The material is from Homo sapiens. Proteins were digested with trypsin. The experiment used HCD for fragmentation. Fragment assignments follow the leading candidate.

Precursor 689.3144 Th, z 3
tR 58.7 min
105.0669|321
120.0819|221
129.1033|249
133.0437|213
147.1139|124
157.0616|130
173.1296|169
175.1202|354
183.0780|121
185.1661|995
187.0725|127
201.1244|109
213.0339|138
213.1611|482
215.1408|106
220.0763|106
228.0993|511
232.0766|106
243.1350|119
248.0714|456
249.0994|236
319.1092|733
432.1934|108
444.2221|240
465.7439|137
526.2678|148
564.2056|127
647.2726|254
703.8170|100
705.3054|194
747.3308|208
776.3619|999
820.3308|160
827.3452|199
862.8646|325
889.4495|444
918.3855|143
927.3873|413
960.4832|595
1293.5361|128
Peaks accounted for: 175.1202 = y1+, 444.2221 = y4+, 705.3054 = y6+, 820.3308 = y7+, 1293.5361 = y11+, 647.2726 = y11++, 703.8170 = y12++, 747.3308 = y13++, 827.3452 = y14++, 862.8646 = y15++, 927.3873 = y16++, 213.1611 = b2+, 918.3855 = y16-H2O++, 185.1661 = a2+, 319.1092 = int. AC[Carbamidomethyl]S, 432.1934 = int. AC[Carbamidomethyl]SI, 133.0437 = imm(C(cam))
Top hit: VLEAC[Carbamidomethyl]SIAC[Carbamidomethyl]NKN[Deamidated]TC[Carbamidomethyl]PGDR, probability 98%
Mods: carbamidomethylation on C5, carbamidomethylation on C9, deamidation on N12 and carbamidomethylation on C14
Chemical formula: C81H136N26O31S3
Calculated mass: 2064.9027 Da
Mass error: +9.0 ppm
Explained intensity: 48%
Observed mass: 2064.921 Da
Order not fixed by the main ion series: V1-L2, A8-K11, T13-C14, P15-D17